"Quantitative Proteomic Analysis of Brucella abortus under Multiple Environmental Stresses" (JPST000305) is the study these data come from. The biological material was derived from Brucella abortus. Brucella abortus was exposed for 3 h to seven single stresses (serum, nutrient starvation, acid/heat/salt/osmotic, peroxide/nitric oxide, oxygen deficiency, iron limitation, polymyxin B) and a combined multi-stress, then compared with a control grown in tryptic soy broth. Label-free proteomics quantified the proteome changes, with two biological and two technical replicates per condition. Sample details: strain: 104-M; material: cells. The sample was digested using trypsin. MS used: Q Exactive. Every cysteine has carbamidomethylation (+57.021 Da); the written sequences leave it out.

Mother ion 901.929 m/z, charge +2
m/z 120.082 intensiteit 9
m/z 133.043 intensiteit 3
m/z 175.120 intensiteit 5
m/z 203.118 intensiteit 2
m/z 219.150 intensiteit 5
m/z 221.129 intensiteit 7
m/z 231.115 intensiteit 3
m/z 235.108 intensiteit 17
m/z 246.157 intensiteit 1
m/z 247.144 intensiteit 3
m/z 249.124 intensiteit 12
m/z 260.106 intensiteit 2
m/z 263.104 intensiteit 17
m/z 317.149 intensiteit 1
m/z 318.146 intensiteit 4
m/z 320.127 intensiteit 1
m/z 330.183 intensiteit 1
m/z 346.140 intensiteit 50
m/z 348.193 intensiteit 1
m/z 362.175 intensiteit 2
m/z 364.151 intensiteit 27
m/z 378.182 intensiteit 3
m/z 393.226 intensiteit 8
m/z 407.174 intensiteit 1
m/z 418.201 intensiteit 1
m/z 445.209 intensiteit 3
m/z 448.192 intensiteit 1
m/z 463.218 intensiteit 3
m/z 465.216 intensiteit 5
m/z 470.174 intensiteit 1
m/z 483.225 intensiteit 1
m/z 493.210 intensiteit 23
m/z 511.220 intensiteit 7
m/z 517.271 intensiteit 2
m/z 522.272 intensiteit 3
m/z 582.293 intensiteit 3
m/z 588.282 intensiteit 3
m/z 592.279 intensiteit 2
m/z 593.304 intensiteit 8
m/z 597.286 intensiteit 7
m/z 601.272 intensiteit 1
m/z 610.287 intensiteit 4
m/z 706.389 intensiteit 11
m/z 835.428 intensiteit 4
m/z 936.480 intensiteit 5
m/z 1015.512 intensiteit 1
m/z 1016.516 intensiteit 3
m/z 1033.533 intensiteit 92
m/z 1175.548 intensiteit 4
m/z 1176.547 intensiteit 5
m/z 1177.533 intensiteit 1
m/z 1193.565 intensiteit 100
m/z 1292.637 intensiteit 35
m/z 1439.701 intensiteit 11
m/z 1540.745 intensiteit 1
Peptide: DFTFVCPTEIAEFAR (firm)
PTMs: only the fixed ones; Theoretical neutral mass: 1801.8345 Da; Intensity explained: 94%; Backbone bonds with an ion: 13 of 14; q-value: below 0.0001; Protein: Alkyl hydroperoxide reductase C (ahpC, Q578J3); Taxon: Brucella abortus
Labelled peaks:
120.082: imm(F)
133.043: imm(C(cam))
175.120: y1
219.150: FV-CO internal
221.129: FT-CO internal
231.115: FT-H2O internal
235.108: a2
246.157: y2
247.144: FV internal
249.124: FT internal
260.106: VC internal
263.104: b2
330.183: TFV-H2O internal
346.140: b3-H2O
348.193: TFV internal
364.151: b3
393.226: y3
407.174: FVC internal
483.225: a4
493.210: b4-H2O
511.220: b4
517.271: y9++
522.272: y4
582.293: a5
588.282: y10-H2O++
592.279: b5-H2O
593.304: y5
597.286: y10++
610.287: b5
706.389: y6
835.428: y7
936.480: y8
1016.516: y9-NH3
1033.533: y9
1175.548: y10-H2O
1176.547: y10-NH3
1193.565: y10
1292.637: y11
1439.701: y12
1540.745: y13